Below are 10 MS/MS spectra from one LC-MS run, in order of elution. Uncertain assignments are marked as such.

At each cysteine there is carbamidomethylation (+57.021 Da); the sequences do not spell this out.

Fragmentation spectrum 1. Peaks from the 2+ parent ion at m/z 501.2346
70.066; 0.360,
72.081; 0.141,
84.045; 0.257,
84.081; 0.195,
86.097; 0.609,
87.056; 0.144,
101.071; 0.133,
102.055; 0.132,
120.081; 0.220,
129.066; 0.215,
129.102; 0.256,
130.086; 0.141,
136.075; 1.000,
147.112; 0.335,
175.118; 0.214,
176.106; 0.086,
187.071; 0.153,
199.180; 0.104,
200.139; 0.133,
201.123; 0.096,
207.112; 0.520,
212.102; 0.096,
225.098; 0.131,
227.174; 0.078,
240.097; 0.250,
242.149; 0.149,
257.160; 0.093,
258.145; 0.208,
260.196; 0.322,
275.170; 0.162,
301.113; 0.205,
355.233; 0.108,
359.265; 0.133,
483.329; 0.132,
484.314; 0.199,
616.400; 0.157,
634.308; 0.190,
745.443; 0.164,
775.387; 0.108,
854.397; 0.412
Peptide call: SHWEDLSK (likely, 75%)
Fragment assignments: 86.10: imm(L/I), 147.11: y1, 84.05: imm(E-H2O), 129.10: y1-H2O, 84.08: imm(K-NH3), 130.09: y1-NH3, 102.06: imm(E), 225.10: b2

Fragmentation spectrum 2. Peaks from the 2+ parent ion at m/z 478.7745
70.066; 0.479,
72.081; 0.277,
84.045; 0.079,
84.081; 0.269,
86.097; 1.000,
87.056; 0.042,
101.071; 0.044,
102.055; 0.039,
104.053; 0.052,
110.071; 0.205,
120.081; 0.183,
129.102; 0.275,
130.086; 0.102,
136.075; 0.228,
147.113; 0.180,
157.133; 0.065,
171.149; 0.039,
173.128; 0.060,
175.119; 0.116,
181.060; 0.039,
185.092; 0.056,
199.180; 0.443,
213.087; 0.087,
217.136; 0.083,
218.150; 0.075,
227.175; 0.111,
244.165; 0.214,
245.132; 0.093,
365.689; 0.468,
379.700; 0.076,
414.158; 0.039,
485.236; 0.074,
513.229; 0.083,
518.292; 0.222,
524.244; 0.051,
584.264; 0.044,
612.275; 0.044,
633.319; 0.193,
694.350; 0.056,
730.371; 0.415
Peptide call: ILPDSGGVAK (confident, 99%)
Modifications: none
Theoretical neutral mass: 955.5338 Da
From protein: CCR4-NOT transcription complex subunit 1 (Cnot1, Q6ZQ08)
Species: Mus musculus
Fragment assignments: 86.10: imm(L/I), 70.07: imm(P), 365.69: y8 2+, 199.18: a2, 730.37: y8, 72.08: imm(V), 129.10: y1-H2O, 84.08: imm(K-NH3), 518.29: y6, 633.32: y7, 147.11: y1, 227.18: b2, 130.09: y1-NH3, 213.09: internal PD, 513.23: internal PDSGGV, 218.15: y2, 185.09: internal PD-CO, 414.16: internal PDSGG

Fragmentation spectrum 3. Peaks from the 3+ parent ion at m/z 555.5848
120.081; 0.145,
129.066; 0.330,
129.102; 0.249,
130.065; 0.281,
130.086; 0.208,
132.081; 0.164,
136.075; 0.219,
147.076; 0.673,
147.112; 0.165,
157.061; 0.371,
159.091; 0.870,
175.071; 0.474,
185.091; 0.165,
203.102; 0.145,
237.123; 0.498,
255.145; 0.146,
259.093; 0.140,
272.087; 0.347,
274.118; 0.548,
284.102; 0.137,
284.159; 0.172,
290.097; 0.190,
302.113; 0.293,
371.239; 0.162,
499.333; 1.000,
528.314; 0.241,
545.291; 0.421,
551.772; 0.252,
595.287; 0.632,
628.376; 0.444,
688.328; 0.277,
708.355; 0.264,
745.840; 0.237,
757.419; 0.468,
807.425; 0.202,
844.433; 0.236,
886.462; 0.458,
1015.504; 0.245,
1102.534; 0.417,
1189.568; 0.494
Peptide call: SSDWSSEEEEPVRK (confident, 99%)
Modifications: none
Theoretical neutral mass: 1663.7326 Da
From protein: Atlastin-1 (Atl1, Q8BH66)
Species: Mus musculus
Fragment assignments: 499.33: y4, 159.09: imm(W), 147.08: a2, 595.29: y10 2+, 274.12: internal WS, 1189.57: y10, 175.07: b2, 757.42: y6, 886.46: y7, 628.38: y5, 1102.53: y9, 157.06: b2-H2O, 272.09: b3-H2O, 302.11: internal DW, 688.33: y11 2+, 551.77: y9 2+, 129.10: y1-H2O, 1015.50: y8, 745.84: y12 2+, 130.09: y1-NH3, 290.10: b3, 147.11: y1, 259.09: internal EE

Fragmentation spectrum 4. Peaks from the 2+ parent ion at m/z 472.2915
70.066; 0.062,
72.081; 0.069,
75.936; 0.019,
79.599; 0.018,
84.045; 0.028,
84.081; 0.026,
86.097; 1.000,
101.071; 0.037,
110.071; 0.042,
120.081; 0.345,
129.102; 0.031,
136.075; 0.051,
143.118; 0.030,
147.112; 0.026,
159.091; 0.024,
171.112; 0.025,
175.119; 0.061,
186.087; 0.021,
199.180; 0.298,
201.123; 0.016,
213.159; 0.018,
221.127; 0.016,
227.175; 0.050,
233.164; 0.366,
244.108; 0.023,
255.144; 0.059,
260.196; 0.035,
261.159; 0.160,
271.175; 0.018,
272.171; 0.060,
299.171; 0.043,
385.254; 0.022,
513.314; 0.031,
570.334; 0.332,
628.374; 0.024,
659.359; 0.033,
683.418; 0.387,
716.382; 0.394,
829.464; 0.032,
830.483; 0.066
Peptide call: LFIGQIPR (confident, 99%)
Modifications: none
Theoretical neutral mass: 942.5651 Da
From protein: CUGBP Elav-like family member 4 (Celf4, Q7TSY6)
Species: Mus musculus
Fragment assignments: 86.10: imm(L/I), 683.42: y6, 233.16: a2, 120.08: imm(F), 570.33: y5, 261.16: b2, 830.48: y7, 70.07: imm(P), 175.12: y1, 272.17: y2, 255.14: y2-NH3, 299.17: internal IGQ, 101.07: imm(Q), 513.31: y4, 143.12: internal IG-CO, 84.05: imm(Q-NH3), 171.11: internal IG, 385.25: y3, 186.09: internal GQ

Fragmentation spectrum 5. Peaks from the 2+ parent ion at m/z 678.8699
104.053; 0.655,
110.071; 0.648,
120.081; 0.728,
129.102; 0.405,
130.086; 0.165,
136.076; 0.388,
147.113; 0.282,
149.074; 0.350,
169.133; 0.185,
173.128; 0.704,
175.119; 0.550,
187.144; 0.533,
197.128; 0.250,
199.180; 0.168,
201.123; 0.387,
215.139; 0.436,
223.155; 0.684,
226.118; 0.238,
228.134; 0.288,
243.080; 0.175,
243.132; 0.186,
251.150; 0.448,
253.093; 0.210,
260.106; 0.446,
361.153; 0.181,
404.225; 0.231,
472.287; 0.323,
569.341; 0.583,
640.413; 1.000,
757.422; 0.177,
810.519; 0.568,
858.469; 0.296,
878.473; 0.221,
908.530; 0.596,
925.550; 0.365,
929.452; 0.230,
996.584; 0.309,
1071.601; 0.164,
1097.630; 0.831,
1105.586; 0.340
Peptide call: MQTADGLPVGVLR (confident, 99%)
Modifications: none
Theoretical neutral mass: 1355.7231 Da
Fragment assignments: 640.41: y6, 1097.63: y11, 104.05: imm(M), 810.52: y8, 175.12: y1, 260.11: b2, 925.55: y9, 996.58: y10, 361.15: b3, 243.08: b2-NH3

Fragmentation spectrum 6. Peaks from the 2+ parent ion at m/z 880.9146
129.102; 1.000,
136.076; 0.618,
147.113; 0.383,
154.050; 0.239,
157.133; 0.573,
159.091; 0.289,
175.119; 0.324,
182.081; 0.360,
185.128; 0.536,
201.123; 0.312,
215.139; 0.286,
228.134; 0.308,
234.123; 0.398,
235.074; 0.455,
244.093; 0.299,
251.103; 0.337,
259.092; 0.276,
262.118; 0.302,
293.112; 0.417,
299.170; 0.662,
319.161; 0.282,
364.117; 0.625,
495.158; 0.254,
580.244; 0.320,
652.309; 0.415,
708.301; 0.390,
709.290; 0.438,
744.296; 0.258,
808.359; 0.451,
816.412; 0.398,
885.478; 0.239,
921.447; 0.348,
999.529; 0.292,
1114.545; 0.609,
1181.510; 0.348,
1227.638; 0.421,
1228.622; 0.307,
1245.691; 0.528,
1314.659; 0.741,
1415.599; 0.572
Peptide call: SM(ox)EMLVEHQAQDILT (probable, 90%)
Modifications: oxidation on M2
Theoretical neutral mass: 1759.8121 Da
From protein: 26S proteasome non-ATPase regulatory subunit 13 (Psmd13, Q9WVJ2)
Species: Mus musculus
Fragment assignments: 364.12: b3, 1415.60: b12, 235.07: b2, 708.30: b12 2+, 215.14: y2-H2O, 495.16: b4

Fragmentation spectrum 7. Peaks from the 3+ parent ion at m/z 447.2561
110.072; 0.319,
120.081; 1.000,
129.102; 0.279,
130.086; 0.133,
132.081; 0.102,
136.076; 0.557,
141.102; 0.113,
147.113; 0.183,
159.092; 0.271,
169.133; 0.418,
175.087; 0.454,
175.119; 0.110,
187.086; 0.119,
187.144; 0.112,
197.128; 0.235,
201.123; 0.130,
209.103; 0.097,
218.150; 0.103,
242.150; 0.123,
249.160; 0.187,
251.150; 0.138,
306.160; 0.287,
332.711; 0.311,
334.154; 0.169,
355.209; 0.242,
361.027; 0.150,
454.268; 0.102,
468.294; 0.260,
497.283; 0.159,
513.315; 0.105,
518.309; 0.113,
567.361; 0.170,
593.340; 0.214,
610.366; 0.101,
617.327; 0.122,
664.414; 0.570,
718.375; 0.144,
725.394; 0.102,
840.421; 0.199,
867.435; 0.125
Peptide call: FWAGLTPVLHAK (confident, 99%)
Modifications: none
Theoretical neutral mass: 1338.7448 Da
From protein: F-box/LRR-repeat protein 16 (Fbxl16, A2RT62)
Species: Mus musculus
Fragment assignments: 120.08: imm(F), 664.41: y6, 169.13: internal PV-CO, 110.07: imm(H), 332.71: y6 2+, 306.16: a2, 129.10: y1-H2O, 159.09: imm(W), 468.29: y4, 355.21: y3, 197.13: internal PV, 147.11: y1, 567.36: y5, 334.15: b2, 251.15: internal LH, 130.09: y1-NH3, 201.12: y2-NH3, 242.15: internal AGL, 518.31: internal PVLHA, 218.15: y2, 209.10: internal HA
Apparently also in the isolation window: KPIDYTILDDIGHGVK [z=4] - 454.27: b4, 497.28: y5, 610.37: y6, 617.33: b5, 718.38: b6, 725.39: y7, 840.42: y8

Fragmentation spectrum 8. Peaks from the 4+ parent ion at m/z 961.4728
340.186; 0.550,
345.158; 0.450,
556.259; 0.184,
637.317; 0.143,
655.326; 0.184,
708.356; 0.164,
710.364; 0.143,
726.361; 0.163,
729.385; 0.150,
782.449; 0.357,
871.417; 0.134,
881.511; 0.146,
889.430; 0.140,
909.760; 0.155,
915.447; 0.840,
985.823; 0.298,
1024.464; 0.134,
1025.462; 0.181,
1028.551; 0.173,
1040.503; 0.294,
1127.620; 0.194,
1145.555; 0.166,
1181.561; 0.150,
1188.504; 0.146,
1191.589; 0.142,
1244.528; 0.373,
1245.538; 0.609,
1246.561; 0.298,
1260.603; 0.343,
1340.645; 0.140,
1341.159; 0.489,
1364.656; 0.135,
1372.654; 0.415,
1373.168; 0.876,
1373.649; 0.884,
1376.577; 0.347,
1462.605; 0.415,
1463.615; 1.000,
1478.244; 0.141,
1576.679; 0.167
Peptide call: DTPELVAYPLPQASSSYMHGGSPSGSVVM(ox)VSGLHQLK (probable, 90%)
Modifications: oxidation on M29
Theoretical neutral mass: 3841.8655 Da
From protein: Heterogeneous nuclear ribonucleoprotein L-like (Hnrnpll, Q921F4)
Species: Mus musculus
Fragment assignments: 915.45: y27 3+, 340.19: internal PEL, 1372.65: y27 2+, 782.45: y7, 1127.62: y10, 655.33: b6, 556.26: b5, 1028.55: y9, 708.36: b7-H2O, 726.36: b7, 729.39: y14 2+, 881.51: y8, 637.32: b6-H2O, 889.43: b8, 871.42: b8-H2O

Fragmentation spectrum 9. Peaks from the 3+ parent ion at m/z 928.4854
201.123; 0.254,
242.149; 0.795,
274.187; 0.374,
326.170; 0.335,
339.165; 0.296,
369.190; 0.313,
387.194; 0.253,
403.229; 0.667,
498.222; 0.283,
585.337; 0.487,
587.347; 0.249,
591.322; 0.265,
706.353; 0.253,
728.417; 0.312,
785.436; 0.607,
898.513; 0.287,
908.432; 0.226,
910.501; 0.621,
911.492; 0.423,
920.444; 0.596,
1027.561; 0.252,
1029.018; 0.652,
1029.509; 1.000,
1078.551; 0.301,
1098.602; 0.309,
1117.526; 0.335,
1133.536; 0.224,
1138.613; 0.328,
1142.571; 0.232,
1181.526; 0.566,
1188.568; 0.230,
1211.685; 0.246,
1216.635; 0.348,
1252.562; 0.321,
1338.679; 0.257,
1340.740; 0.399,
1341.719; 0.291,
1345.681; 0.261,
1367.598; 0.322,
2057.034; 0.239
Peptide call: IQWSIVPEVSEAVEPAKEDLTVSEK (probable, 90%)
Modifications: none
Theoretical neutral mass: 2782.4277 Da
From protein: GRAM domain-containing protein 4 (Gramd4, Q8CB44)
Species: Mus musculus
Fragment assignments: 242.15: b2, 1029.02: y19 2+, 920.44: y8, 1216.64: y11, 326.17: internal VPE, 1078.55: y20 2+, 1345.68: y12, 2057.03: y19

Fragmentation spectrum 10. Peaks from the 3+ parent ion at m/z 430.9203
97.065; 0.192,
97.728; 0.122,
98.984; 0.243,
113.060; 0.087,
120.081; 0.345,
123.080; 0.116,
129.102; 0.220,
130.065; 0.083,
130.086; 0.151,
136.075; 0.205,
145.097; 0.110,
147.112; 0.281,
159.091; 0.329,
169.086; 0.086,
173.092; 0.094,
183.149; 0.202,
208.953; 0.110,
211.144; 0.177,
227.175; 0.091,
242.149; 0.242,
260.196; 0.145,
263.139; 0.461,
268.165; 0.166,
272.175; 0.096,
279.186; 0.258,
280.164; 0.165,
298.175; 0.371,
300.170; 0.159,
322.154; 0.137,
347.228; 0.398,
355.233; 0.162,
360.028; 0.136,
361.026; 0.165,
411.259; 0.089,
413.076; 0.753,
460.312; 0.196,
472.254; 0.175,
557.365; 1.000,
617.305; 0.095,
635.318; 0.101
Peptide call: ATLWYVPLSLK (confident, 99%)
Modifications: none
Theoretical neutral mass: 1289.7384 Da
From protein: Cytosolic acyl coenzyme A thioester hydrolase (Acot7, Q91V12)
Species: Mus musculus
Fragment assignments: 557.37: y5, 263.14: internal YV, 347.23: y3, 298.18: internal PLS, 159.09: imm(W), 147.11: y1, 279.19: y5 2+, 129.10: y1-H2O, 136.08: imm(Y), 183.15: internal PL-CO, 460.31: y4, 211.14: internal PL, 472.25: b4, 268.17: b3-H2O, 280.16: internal PLS-H2O, 300.17: internal LW, 130.09: y1-NH3, 260.20: y2, 145.10: a2, 635.32: b5, 272.18: internal LW-CO, 617.31: b5-H2O, 173.09: b2, 411.26: internal PLSL

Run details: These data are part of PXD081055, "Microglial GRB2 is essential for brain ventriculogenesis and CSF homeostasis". Material from Mus musculus was analysed. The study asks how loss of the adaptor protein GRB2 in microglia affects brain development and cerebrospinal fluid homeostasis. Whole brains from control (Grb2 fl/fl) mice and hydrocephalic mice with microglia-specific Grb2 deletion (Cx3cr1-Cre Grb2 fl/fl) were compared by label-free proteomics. The sample: material: whole brain; genotype: wild type (Grb2 fl/fl control). The proteins were cleaved with trypsin. Instrument: Q Exactive Plus (fragmentation by HCD).